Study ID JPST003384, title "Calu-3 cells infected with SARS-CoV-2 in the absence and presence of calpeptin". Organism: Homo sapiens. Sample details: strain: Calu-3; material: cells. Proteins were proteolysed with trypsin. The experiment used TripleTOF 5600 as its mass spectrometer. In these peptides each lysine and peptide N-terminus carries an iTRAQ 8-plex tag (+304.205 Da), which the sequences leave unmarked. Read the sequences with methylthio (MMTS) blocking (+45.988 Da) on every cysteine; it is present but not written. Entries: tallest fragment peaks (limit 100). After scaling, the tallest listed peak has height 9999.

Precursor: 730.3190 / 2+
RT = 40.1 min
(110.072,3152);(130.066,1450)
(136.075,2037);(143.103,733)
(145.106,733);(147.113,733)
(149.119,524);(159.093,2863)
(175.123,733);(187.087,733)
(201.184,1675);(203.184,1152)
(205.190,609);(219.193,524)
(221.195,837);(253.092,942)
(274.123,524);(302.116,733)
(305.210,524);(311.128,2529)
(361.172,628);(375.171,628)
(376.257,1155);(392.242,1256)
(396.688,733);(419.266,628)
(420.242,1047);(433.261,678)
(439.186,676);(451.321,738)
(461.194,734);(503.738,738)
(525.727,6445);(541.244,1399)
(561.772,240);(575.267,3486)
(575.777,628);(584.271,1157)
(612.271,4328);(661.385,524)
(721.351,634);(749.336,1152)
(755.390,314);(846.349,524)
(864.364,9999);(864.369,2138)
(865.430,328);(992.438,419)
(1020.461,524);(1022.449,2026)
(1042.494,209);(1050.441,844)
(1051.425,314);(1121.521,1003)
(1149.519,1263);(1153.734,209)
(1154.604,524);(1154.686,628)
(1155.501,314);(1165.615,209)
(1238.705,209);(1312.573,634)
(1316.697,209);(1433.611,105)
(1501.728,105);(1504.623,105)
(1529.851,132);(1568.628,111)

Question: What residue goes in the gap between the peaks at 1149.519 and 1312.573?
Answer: Gap of 163.054 observed, consistent with residue mass 163.063 for tyrosine (Y).

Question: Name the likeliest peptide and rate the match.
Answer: SCAHDWVYE - 0.99

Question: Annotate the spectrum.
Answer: 311.128 (y2+ +YE), 392.242 (b1+ +S), 541.244 (b2+ +C), 612.271 (b3+ +A), 749.336 (b4+ +H), 375.171 (b4++), 864.364 (b5+ +D), 1050.441 (b6+ +W), 525.727 (b6++), 1149.519 (b7+ +V), 575.267 (b7++), 1312.573 (b8+ +Y), 846.349 (b5-H2O+), 1022.449 (a6+), 1121.521 (a7+), 253.092 (int. HD), 302.116 (int. DW), 110.072 (immonium H), 136.075 (immonium Y), 159.093 (immonium W), 305.210 (intact tag)

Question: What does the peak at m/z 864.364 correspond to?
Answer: Assignment for m/z 864.364: b5+, i.e. the first 5 residues (SCAHD), charge 1+.

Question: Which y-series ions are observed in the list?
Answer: y2.

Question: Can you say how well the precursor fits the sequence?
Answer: The error is +1.3 ppm relative to the theoretical m/z of 730.3180.